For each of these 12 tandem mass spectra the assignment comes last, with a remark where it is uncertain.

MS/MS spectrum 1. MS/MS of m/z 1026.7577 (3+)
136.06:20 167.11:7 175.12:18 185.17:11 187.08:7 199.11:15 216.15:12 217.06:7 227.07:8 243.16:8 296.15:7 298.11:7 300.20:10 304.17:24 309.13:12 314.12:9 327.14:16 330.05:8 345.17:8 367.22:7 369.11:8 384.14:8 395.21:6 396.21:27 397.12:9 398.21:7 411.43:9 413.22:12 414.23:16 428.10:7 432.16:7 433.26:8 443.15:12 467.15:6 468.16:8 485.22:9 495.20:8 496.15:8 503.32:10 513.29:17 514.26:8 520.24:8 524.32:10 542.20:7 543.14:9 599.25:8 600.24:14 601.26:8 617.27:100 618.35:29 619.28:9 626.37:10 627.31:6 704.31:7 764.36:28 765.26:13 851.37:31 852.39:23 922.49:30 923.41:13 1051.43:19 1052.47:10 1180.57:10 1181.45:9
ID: no confident match
Measured neutral mass: 3077.251 Da

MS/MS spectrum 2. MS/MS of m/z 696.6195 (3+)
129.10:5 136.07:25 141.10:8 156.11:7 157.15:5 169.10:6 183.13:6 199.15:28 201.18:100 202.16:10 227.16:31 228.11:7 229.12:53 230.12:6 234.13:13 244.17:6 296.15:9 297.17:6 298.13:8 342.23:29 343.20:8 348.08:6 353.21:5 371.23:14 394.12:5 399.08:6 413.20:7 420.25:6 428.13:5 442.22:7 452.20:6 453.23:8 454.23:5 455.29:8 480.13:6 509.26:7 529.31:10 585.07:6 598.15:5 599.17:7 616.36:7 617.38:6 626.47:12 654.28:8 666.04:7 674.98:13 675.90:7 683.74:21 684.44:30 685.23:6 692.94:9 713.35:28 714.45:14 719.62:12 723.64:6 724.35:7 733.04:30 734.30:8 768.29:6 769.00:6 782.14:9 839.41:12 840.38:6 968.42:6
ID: DIILAPES[Phospho]CEGS[Phospho]PSSAHSK
P(correct): 0.98
Monoisotopic mass: 2086.8320 Da
Precursor error: +2.2 ppm
Measured neutral mass: 2086.837 Da
Stretches of unproven order: D1-I2, P6-S12, S18-K19
Labelled peaks: {"234.13": "y(2) +SK", "371.23": "y(3) +H", "442.22": "y(4) +A", "529.31": "y(5) +S", "616.36": "y(6) +S", "713.35": "y(7) +P", "782.14": "y(14)^2", "229.12": "b(2) +DI", "342.23": "b(3) +I", "455.29": "b(4) +L", "129.10": "y(1)-H2O", "353.21": "y(3)-H2O", "839.41": "y(9)-H3PO4", "420.25": "y(9)-H3PO4^2", "968.42": "y(10)-H3PO4", "684.44": "y(13)-H3PO4^2", "768.29": "y(15)-H3PO4^2", "201.18": "a(2)", "733.04": "y(14)-H3PO4^2 or y(13)^2", "714.45": "y(7) M+1", "840.38": "y(9)-H3PO4 M+1"}

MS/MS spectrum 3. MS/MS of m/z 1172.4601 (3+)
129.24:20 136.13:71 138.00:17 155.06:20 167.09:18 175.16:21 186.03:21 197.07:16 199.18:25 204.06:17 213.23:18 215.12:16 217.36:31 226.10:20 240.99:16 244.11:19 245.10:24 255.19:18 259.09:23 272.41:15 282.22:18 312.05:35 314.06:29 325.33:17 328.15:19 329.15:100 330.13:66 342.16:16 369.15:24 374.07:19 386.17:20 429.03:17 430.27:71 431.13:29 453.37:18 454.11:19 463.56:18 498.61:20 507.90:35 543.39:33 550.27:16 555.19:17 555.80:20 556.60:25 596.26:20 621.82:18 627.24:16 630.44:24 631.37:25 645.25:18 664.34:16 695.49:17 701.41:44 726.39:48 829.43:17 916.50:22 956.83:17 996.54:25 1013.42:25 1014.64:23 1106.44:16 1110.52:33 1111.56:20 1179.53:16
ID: unknown
Measured neutral mass: 3514.358 Da

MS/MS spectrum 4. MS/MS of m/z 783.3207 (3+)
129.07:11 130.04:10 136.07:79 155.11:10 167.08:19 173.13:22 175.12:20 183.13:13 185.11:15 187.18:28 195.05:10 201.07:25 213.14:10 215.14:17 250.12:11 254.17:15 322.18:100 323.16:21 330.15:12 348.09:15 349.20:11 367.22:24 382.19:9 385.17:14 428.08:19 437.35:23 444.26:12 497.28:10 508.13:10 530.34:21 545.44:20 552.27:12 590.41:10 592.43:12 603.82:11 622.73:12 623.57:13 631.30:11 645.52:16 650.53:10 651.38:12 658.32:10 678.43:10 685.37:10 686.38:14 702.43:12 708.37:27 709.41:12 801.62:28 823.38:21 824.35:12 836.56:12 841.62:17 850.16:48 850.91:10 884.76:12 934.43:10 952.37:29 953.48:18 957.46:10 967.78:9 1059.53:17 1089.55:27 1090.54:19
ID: LSTT[Phospho]PS[Phospho]PTNSLHEDGVDDFR
P(correct): 0.60
Close rivals: LST[Phospho]TPS[Phospho]PTNSLHEDGVDDFR - 0.15; LSTT[Phospho]PSPT[Phospho]NSLHEDGVDDFR - 0.05; LS[Phospho]TTPS[Phospho]PTNSLHEDGVDDFR - 0.05
Measured neutral mass: 2346.940 Da
Labelled peaks (best match): {"175.12": "y(1) +R", "322.18": "y(2) +F", "437.35": "y(3) +D", "552.27": "y(4) +D", "651.38": "y(5) +V", "708.37": "y(6) +G", "823.38": "y(7) +D", "952.37": "y(8) +E", "1089.55": "y(9) +H", "545.44": "y(9)^2", "645.52": "y(11)^2 +SL", "702.43": "y(12)^2 +N", "801.62": "y(14)^2 +PT", "201.07": "b(2) +LS", "1059.53": "b(9)", "934.43": "y(8)-H2O", "183.13": "b(2)-H2O", "385.17": "b(4)-H3PO4", "850.16": "b(16)-H3PO4^2", "173.13": "a(2)", "709.41": "y(6) M+1", "824.35": "y(7) M+1", "953.48": "y(8) M+1", "1090.54": "y(9) M+1"}

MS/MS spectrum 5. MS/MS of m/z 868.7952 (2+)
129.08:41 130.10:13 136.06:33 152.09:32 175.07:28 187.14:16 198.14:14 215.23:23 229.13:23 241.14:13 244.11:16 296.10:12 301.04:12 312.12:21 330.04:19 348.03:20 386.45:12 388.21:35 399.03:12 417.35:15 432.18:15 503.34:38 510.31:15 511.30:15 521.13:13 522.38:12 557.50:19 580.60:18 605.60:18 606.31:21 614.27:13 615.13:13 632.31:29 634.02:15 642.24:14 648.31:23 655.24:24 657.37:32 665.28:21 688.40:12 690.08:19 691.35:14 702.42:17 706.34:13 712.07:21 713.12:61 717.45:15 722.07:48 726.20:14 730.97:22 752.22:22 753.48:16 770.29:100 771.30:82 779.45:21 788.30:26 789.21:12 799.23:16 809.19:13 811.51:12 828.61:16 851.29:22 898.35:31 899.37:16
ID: ITDSQKS[Phospho]S[Phospho]EDSGS[Phospho]R
P(correct): 0.50
Close rivals: ITDSQKS[Phospho]S[Phospho]EDS[Phospho]GSR - 0.30; ITDS[Phospho]QKSS[Phospho]EDSGS[Phospho]R - 0.05
Measured neutral mass: 1735.576 Da
Labelled peaks (best match): {"175.07": "y(1) +R", "399.03": "y(3) +GS[Phospho]", "215.23": "b(2) +IT", "330.04": "b(3) +D", "417.35": "b(4) +S", "244.11": "y(2)-H3PO4", "301.04": "y(3)-H3PO4", "388.21": "y(4)-H3PO4", "503.34": "y(5)-H3PO4", "632.31": "y(6)-H3PO4", "799.23": "y(7)-H3PO4", "312.12": "b(3)-H2O", "187.14": "a(2)", "655.24": "b(6)-H2O or y(11)-H3PO4^2", "713.12": "y(12)-H3PO4^2 or y(6)-NH3"}

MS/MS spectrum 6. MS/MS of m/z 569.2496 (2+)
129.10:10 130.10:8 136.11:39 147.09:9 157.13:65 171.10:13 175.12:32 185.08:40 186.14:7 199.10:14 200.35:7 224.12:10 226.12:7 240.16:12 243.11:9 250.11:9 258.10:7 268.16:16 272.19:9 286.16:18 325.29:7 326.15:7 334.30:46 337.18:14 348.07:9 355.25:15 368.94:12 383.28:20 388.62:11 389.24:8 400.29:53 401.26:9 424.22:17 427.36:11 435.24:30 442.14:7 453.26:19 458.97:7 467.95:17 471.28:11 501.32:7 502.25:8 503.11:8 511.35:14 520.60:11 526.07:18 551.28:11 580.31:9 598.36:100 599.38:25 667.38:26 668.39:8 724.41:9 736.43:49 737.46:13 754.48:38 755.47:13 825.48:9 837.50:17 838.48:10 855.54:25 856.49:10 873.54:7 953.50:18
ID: SPTSS[Phospho]PTPQR
P(correct): 0.75
Close rivals: SPTS[Phospho]SPTPQR - 0.15; SPT[Phospho]SSPTPQR - 0.05
Measured neutral mass: 1136.485 Da
Labelled peaks (best match): {"175.12": "y(1) +R", "400.29": "y(3) +PQ", "501.32": "y(4) +T", "598.36": "y(5) +P", "953.50": "y(8) +TSS[Phospho]", "185.08": "b(2) +SP", "286.16": "b(3) +T", "580.31": "y(5)-H2O", "667.38": "y(6)-H3PO4", "334.30": "y(6)-H3PO4^2", "754.48": "y(7)-H3PO4", "855.54": "y(8)-H3PO4", "268.16": "b(3)-H2O", "355.25": "b(4)-H2O", "442.14": "b(5)-H3PO4", "157.13": "a(2)", "258.10": "a(3)", "383.28": "y(6)^2 or y(3)-NH3", "401.26": "y(3) M+1", "599.38": "y(5) M+1", "668.39": "y(6)-H3PO4 M+1", "755.47": "y(7)-H3PO4 M+1", "856.49": "y(8)-H3PO4 M+1"}

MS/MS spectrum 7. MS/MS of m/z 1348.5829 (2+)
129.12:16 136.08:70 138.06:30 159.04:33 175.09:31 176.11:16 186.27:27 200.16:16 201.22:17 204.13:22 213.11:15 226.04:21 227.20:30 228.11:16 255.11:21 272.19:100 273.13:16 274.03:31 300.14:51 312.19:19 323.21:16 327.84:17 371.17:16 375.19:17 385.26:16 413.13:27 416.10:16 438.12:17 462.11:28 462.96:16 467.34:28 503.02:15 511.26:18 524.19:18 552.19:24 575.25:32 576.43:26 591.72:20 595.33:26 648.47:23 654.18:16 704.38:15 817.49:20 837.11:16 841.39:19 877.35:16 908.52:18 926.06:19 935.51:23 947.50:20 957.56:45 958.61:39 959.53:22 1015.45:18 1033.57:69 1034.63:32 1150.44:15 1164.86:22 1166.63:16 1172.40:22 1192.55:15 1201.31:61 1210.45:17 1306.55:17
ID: none found
Measured neutral mass: 2695.151 Da

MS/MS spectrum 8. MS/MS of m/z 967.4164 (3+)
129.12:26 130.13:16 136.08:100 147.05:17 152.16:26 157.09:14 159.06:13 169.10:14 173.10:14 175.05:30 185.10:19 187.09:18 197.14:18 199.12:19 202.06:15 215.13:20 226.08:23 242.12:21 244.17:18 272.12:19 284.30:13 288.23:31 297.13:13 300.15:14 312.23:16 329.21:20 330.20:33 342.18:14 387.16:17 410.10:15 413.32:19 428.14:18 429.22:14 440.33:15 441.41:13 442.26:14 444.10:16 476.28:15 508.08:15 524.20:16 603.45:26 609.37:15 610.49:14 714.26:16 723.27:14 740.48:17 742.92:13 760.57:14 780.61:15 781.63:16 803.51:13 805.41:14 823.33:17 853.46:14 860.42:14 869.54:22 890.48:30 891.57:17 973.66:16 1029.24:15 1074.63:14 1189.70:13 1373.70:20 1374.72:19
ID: not identified
Measured neutral mass: 2899.227 Da

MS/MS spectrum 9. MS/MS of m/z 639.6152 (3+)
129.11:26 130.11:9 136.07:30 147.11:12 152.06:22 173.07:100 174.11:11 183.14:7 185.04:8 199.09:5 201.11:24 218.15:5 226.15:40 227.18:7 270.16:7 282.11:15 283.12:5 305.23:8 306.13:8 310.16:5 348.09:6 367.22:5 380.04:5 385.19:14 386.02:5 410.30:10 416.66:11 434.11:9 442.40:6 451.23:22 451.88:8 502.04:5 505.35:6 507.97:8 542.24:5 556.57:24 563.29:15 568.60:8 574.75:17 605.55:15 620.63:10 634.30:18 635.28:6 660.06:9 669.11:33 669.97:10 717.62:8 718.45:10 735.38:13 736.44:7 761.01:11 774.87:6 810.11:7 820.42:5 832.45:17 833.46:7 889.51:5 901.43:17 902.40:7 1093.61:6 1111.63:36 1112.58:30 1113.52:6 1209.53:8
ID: SLS[Phospho]DPKPLS[Phospho]PTAEESAK
P(correct): 0.80
Close rivals: S[Phospho]LSDPKPLS[Phospho]PTAEESAK - 0.20
Measured neutral mass: 1915.824 Da
Labelled peaks (best match): {"147.11": "y(1) +K", "218.15": "y(2) +A", "305.23": "y(3) +S", "434.11": "y(4) +E", "563.29": "y(5) +E", "634.30": "y(6) +A", "735.38": "y(7) +T", "832.45": "y(8) +P", "416.66": "y(8)^2", "1209.53": "y(11) +PLS[Phospho]", "605.55": "y(11)^2", "201.11": "b(2) +SL", "129.11": "y(1)-H2O", "507.97": "y(10)-H3PO4^2", "1111.63": "y(11)-H3PO4", "620.63": "y(12)-H3PO4^2", "810.11": "y(15)-H3PO4^2", "183.14": "b(2)-H2O", "270.16": "b(3)-H3PO4", "385.19": "b(4)-H3PO4", "820.42": "b(8)-H3PO4", "173.07": "a(2)", "556.57": "y(11)-H3PO4^2 or y(10)^2", "901.43": "y(9)-H3PO4 or b(8)-NH3", "635.28": "y(6) M+1", "736.44": "y(7) M+1", "833.46": "y(8) M+1"}

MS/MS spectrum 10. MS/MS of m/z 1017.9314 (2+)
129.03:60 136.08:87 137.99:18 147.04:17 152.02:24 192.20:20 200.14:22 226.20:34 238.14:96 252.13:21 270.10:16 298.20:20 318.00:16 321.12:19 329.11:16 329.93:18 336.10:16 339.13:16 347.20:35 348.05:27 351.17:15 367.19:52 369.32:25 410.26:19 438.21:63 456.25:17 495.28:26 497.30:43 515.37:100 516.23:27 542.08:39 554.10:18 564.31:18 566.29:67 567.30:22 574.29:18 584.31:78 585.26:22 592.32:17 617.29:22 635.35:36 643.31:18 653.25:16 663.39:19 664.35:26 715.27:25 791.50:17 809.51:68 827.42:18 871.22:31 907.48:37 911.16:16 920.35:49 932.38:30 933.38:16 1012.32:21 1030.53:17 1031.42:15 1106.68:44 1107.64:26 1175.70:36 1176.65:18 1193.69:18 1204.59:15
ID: S[Phospho]PAEAKS[Phospho]PAEPKS[Phospho]PATVK
P(correct): 0.90
Close rivals: S[Phospho]PAEAKS[Phospho]PAEPKSPAT[Phospho]VK - 0.10
Monoisotopic mass: 2033.8513 Da
Precursor error: -1.5 ppm
Measured neutral mass: 2033.848 Da
Stretches of unproven order: S1-A3, E4-K6, P8-E10, P11-S13, P14-A15, T16-V17
Labelled peaks (best match): {"147.04": "y(1) +K", "347.20": "y(3) +TV", "515.37": "y(5) +PA", "907.48": "y(8) +PKS[Phospho]", "1204.59": "y(11) +PAE", "336.10": "b(3) +S[Phospho]PA", "664.35": "b(6) +EAK", "584.31": "y(6)-H3PO4", "809.51": "y(8)-H3PO4", "1106.68": "y(11)-H3PO4", "238.14": "b(3)-H3PO4", "367.19": "b(4)-H3PO4", "438.21": "b(5)-H3PO4", "566.29": "b(6)-H3PO4", "1030.53": "b(10)-H3PO4", "564.31": "b(11)-H3PO4^2", "516.23": "y(5) M+1", "567.30": "b(6)-H3PO4 M+1", "585.26": "y(6)-H3PO4 M+1"}

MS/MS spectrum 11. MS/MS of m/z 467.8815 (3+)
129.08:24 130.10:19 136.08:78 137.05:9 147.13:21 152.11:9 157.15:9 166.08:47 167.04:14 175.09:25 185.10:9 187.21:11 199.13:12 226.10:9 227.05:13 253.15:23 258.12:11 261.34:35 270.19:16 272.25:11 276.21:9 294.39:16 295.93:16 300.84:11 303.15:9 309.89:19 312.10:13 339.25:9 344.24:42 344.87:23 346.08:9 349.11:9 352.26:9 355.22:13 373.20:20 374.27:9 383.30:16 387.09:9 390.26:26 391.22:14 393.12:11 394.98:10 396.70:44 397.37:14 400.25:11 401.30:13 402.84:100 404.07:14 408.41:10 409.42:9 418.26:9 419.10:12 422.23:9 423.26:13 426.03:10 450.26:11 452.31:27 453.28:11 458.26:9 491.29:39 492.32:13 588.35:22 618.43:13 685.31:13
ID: LRLS[Phospho]PS[Phospho]PTSQR
P(correct): 0.95
Monoisotopic mass: 1400.6214 Da
Precursor error: +0.9 ppm
Measured neutral mass: 1400.623 Da
Stretches of unproven order: L1-R2, S4-S6
Labelled peaks: {"175.09": "y(1) +R", "303.15": "y(2) +Q", "390.26": "y(3) +S", "491.29": "y(4) +T", "588.35": "y(5) +P", "270.19": "b(2) +LR", "136.08": "b(2)^2", "383.30": "b(3) +L", "157.15": "y(1)-H2O", "373.20": "y(3)-NH3", "253.15": "b(2)-NH3", "452.31": "b(4)-H3PO4", "492.32": "y(4) M+1"}

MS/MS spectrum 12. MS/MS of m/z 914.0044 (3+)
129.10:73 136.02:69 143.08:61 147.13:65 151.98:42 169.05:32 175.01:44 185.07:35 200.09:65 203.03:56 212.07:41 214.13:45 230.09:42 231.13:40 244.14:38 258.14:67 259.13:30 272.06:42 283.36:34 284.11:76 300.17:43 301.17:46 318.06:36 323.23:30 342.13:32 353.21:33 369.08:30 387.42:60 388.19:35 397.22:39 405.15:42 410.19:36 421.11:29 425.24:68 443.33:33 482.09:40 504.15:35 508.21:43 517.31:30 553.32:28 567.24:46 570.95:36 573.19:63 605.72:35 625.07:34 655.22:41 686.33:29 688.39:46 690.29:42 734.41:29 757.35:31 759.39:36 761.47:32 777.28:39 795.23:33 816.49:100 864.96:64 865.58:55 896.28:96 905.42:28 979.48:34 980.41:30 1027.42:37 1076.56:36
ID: no reliable match
Measured neutral mass: 2738.991 Da

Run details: Organism: Mus musculus. Recorded on Orbitrap Fusion Lumos. Fragment masses are of low resolution, good to about 0.5 m/z.